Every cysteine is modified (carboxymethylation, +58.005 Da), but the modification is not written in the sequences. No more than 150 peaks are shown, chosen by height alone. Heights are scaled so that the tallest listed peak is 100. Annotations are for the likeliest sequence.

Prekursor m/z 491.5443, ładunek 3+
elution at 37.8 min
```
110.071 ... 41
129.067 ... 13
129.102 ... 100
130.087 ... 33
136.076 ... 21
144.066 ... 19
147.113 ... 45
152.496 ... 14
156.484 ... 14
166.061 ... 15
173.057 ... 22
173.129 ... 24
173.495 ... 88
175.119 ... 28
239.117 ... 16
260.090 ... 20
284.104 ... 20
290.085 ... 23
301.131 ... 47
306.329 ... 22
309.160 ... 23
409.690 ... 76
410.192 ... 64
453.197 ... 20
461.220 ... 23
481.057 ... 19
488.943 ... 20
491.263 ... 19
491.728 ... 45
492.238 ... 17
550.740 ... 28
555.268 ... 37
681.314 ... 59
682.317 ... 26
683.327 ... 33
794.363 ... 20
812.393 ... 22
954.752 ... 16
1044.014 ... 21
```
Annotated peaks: {"110.07": "imm. H", "173.06": "b2", "175.12": "y1", "260.09": "b3", "461.22": "y7-18^2+", "550.74": "y8^2+", "555.27": "y4", "683.33": "y5", "794.36": "y6-17"}
Shortlist:
1) DGSLCQQQNEHR | near certain, 99%
Elemental formula: C56H89N21O24S | Calculated mass: 1471.6110 Da | Share of listed intensity explained: 21% | Protein match: Mitogen-activated protein kinase kinase kinase kinase 3 (MAP4K3, Q8IVH8) | Species: Homo sapiens | Precursor neutral mass: 1471.611 Da | Stretches of unproven order: D1-G2, C5-Q7, N9-H11

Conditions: Organism(s): Homo sapiens. Doxycycline-induced BirA-Rho GTPase, 50 uM biotin 16 h, RIPA lysis, streptavidin pulldown, gel stacking band, trypsin digestion, nanoLC 3 h gradient, Orbitrap Fusion HCD, Mascot search. Sample conditions: material: immortalized podocytes, streptavidin pulldown; treatment: BioID bait Rac1; genotype: wild type. Enzyme: trypsin. The experiment used Orbitrap Fusion as its mass spectrometer.